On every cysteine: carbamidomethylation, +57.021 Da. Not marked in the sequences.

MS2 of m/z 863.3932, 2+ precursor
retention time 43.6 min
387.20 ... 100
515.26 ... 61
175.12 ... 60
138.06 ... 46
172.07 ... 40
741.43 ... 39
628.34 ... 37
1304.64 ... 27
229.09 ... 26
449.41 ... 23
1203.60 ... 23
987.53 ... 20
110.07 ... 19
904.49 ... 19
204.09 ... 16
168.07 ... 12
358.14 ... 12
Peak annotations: 172.07 [b2], 175.12 [y1], 229.09 [b3], 358.14 [b4], 387.20 [y3], 515.26 [y4], 628.34 [y5], 741.43 [y6], 904.49 [y7], 987.53 [y8-64], 1203.60 [y10-64], 1304.64 [y11-64]
Top hit: NGGETSEM(+15.99)YLIQPDR
Reliability: firm
Modified residues: oxidation on M8 | Monoisotopic mass: 1724.7676 Da | Precursor mass error: +2.5 ppm | Intensity explained: 80% | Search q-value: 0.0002 | Protein: Fibrinogen beta chain (FGB, F6PH38) | Location: 251-265 | Order taken from the database: N1-G2, T5-M8, P13-D14

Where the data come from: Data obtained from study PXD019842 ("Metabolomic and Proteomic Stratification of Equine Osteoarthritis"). Derived from Equus caballus. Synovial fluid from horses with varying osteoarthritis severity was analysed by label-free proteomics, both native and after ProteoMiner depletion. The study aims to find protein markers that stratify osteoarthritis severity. Sample conditions: material: synovial fluid; extract: ProteoMiner depleted. The digestion used trypsin. Instrument used: Q Exactive.